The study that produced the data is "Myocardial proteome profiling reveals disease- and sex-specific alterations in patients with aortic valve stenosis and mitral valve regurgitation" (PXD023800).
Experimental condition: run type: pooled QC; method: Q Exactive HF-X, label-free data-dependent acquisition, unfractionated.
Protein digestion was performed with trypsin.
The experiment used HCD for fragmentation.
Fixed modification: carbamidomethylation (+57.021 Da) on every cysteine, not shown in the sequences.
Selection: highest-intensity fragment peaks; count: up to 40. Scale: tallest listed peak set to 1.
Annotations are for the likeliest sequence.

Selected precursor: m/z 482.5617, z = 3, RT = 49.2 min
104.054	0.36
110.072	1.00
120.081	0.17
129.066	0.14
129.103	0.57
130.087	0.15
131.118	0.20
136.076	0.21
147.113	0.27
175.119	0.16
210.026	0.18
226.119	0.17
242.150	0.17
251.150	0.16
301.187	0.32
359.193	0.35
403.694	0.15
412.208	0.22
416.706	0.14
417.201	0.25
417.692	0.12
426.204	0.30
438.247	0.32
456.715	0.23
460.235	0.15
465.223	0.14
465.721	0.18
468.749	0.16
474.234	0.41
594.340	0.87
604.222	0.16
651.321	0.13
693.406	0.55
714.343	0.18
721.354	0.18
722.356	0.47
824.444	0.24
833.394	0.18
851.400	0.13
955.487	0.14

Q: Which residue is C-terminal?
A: Lysine (K)

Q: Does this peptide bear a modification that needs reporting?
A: Yes - oxidation on M5.

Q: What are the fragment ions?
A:
ion	m/z
y1	147.11
y3	301.19
y4	438.25
y6	594.34
y7	693.41
y8	824.44
y9	955.49
b2	129.07
y1-H2O	129.10
y1-NH3	130.09
b6-H2O	604.22
M immonium	104.05
H immonium	110.07

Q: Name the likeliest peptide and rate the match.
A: AGTNM(+15.99)MMVGVHGPK
Estimated confidence: highly likely, 95%
Also possible: nothing close

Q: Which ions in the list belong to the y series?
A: y1, y3, y4, y6, y7, y8 and y9.

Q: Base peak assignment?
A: The ion H immonium accounts for m/z 110.072: the immonium ion of histidine.

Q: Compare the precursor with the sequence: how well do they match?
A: The mass error is +0.5 ppm, as the calculated m/z is 482.5614.

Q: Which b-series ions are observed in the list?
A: b2.